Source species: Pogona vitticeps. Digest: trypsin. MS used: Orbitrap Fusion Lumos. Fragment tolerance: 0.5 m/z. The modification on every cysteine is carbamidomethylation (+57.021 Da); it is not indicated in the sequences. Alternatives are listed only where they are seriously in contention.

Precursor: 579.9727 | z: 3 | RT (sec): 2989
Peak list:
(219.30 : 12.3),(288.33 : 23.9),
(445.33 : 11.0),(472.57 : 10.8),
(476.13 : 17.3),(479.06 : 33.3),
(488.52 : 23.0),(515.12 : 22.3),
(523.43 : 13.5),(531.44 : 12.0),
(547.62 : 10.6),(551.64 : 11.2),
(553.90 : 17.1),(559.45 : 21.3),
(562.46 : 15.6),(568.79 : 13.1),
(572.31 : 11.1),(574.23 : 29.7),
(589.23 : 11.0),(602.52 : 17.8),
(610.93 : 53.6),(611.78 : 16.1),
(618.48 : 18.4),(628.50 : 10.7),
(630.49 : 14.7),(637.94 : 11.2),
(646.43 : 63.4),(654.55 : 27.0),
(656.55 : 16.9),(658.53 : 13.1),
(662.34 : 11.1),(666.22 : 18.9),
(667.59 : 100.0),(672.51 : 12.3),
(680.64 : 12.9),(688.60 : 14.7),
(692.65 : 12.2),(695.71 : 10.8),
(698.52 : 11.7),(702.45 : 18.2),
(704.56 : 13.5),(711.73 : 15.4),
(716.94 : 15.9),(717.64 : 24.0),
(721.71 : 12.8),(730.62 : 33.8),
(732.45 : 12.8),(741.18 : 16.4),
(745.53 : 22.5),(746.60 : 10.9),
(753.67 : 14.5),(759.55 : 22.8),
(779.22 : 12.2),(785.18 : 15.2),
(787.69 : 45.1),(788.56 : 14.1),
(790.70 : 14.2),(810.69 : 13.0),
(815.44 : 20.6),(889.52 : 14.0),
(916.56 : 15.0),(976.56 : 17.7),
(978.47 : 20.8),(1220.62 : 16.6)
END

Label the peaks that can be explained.
445.33: y8^2+ or y12^3+ | 476.13: b9^2+ | 568.79: b11^2+ | 574.23: precursor-18^3+ | 602.52: y5 | 610.93: y11^2+ | 618.48: b12^2+ | 667.59: y12^2+ | 716.94: y13^2+ | 790.70: y14^2+ | 889.52: y8 | 976.56: y9 | 1220.62: y11

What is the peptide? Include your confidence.
GTFVIDESTGEVKVTR - firm, 99%

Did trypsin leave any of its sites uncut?
Uncut after K13; total 1.